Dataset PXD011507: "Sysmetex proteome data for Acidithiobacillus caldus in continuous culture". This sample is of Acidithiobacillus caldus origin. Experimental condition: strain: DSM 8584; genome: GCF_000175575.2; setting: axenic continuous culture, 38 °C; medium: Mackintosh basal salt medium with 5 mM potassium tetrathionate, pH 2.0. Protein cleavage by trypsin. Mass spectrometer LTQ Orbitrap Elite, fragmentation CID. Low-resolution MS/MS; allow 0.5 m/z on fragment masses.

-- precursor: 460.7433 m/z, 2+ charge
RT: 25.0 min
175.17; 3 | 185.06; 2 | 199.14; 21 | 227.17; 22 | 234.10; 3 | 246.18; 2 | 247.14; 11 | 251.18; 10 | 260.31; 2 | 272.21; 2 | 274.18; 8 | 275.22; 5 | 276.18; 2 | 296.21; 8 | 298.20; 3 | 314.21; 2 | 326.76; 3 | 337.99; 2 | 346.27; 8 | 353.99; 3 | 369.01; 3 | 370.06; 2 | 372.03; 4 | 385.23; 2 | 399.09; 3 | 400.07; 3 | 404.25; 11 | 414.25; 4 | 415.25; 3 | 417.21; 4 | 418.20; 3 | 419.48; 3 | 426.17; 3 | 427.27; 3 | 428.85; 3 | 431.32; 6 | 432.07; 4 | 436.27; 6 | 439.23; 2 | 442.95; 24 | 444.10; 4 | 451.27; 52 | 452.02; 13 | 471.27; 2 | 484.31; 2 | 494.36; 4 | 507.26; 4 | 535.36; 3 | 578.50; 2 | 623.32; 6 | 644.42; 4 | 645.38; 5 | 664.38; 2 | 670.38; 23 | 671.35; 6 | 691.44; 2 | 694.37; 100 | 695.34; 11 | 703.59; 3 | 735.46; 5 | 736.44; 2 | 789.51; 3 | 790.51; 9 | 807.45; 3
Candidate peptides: {"IIAEAM[Oxidation]EK": "98%"}
Modifications: oxidation on M6; Chemical formula: C39H69N9O14S; Theoretical neutral mass: 919.4685 Da; Error: +3.9 ppm; Explained intensity: 53%; Bonds covered: 5 of 7; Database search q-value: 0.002; From protein: Chaperonin GroEL (groEL, A0A1E7YW66); Protein positions: 161-168; Protein's organism: Acidithiobacillus caldus; Measured neutral mass: 919.472 Da; Order taken from the database: A5-M6, E7-K8
What each peak is:
mz,ion
276.18,y2
494.36,y4
623.32,y5
694.37,y6
807.45,y7
404.25,y7^2
227.17,b2
298.20,b3
427.27,b4
645.38,b6
789.51,y7-18
790.51,y7-17
199.14,a2
451.27,prec-18^2
695.34,y6 isotope